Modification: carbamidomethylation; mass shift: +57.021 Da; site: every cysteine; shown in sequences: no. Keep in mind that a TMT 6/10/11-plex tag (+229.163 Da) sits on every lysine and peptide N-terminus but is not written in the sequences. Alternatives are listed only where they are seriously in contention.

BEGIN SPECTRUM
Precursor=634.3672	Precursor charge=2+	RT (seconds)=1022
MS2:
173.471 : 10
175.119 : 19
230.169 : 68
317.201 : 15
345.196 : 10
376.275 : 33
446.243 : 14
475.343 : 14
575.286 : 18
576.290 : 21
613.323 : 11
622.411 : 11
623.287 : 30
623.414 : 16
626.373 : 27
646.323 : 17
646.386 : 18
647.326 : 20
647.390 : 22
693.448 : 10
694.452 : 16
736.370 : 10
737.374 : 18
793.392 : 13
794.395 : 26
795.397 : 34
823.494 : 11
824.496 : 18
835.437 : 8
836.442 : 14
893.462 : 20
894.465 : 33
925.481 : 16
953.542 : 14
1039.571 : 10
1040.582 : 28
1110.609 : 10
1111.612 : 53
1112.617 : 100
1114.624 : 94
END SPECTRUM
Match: SEEAFVK, high
Chemical formula: C52[13C]8H96N10[15N]2O17 | Calculated mass: 1266.7225 Da | Precursor mass error: -2.1 ppm | Bond coverage: 6 of 6 | Protein match: protein disulfide-isomerase (CTHT_0065740, G0SGB6) | Taxon: Chaetomium thermophilum
Assigned peaks:
  230.169 whole tag
  317.201 b1
  376.275 y1
  446.243 b2
  475.343 y2
  575.286 b3
  622.411 y3
  646.323 b4
  693.448 y4
  793.392 b5

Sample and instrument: Taxon: Thermochaetoides thermophila. Sample details: strain: CGMCC 3.17990; material: mycelium; medium: CCM medium; time: 3 days growth; temperature: 30, 50 and 55 °C mixed in one TMT set; fraction: 10. The protein sample was treated with trypsin for digestion. Run on Q Exactive Plus, fragmented with HCD.